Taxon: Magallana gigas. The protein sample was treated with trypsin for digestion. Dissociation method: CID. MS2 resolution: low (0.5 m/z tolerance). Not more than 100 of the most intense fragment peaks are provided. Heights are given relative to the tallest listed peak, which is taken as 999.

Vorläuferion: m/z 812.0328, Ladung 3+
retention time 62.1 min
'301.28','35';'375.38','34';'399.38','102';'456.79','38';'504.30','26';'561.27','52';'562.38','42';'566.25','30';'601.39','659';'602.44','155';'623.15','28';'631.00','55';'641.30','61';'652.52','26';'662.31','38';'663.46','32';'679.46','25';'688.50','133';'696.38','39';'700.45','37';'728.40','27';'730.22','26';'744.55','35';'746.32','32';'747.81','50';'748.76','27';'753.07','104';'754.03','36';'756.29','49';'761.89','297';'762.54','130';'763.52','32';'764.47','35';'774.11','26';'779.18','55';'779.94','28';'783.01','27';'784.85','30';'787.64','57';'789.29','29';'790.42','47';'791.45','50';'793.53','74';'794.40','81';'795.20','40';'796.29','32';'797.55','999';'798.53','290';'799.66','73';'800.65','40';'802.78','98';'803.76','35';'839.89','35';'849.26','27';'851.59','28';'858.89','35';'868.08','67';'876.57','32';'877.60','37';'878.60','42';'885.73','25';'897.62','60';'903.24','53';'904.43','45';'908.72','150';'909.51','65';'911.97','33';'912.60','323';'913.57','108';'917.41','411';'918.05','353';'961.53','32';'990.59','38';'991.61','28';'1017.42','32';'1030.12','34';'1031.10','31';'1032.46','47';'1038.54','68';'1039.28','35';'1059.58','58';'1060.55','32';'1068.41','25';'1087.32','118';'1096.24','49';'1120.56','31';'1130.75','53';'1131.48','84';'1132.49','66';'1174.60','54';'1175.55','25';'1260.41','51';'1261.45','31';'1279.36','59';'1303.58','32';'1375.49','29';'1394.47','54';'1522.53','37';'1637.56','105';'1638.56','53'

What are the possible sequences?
{"DKDPNADM[+15.9949]EVEDFDPVPEISR": 0.99}

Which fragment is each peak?
m/z 375.38: y3
m/z 399.38: y7²⁺
m/z 504.30: y4
m/z 566.25: b10²⁺
m/z 601.39: y5
m/z 602.44: y5 M+1
m/z 631.00: b11²⁺
m/z 641.30: b6
m/z 652.52: y11²⁺
m/z 688.50: b12²⁺
m/z 700.45: y6
m/z 753.07: b13-H2O²⁺
m/z 756.29: b7
m/z 761.89: b13²⁺
m/z 797.55: y7
m/z 798.53: y7 M+1
m/z 839.89: y14²⁺
m/z 868.08: b15²⁺
m/z 897.62: y15²⁺
m/z 908.72: b16-H2O²⁺
m/z 912.60: y8
m/z 913.57: y8 M+1
m/z 917.41: b16²⁺
m/z 1032.46: b9
m/z 1038.54: y18²⁺
m/z 1059.58: y9
m/z 1060.55: y9 M+1
m/z 1087.32: b19²⁺ or y19-H2O²⁺
m/z 1131.48: b10
m/z 1132.49: b10 M+1
m/z 1174.60: y10
m/z 1175.55: y10 M+1
m/z 1303.58: y11
m/z 1375.49: b12
m/z 1637.56: b14
m/z 1638.56: b14 M+1